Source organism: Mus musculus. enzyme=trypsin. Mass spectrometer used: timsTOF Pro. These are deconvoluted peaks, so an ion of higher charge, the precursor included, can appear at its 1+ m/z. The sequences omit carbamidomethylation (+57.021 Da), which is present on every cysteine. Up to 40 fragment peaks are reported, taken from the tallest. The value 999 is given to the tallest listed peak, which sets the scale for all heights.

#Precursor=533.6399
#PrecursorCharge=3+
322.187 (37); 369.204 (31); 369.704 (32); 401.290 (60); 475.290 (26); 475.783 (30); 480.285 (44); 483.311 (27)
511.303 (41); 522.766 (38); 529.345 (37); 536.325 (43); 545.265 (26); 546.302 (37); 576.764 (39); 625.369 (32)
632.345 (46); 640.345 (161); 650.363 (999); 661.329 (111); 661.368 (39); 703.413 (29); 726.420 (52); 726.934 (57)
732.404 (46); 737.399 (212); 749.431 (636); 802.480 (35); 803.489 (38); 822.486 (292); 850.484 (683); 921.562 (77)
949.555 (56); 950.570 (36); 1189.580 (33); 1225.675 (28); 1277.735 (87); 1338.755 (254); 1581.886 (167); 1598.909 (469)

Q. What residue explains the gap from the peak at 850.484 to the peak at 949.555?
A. Gap: 99.071 | Match: valine (V) | Residue mass: 99.068

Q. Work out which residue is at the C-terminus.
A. R = arginine.

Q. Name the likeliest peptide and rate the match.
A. FLLHEPIVNK(hib)FR (prob. 90%)

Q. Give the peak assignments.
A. 322.19 [y(2)], 536.33 [y(3)], 650.36 [y(4)], 749.43 [y(5)], 480.29 [y(7)++], 1225.68 [y(9)], 1338.76 [y(10)], 726.42 [y(11)++], 511.30 [b(4)], 640.35 [b(5)], 737.40 [b(6)], 369.20 [b(6)++], 850.48 [b(7)], 949.56 [b(8)], 1277.74 [b(10)], 732.40 [y(5)-NH3], 661.37 [y(10)-NH3++], 483.31 [a(4)], 822.49 [a(7)], 921.56 [a(8)], 1598.91 [p]

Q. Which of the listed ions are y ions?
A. y2, y3, y4, y5, y7, y9, y10 and y11.

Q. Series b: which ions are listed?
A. b4, b5, b6, b7, b8 and b10.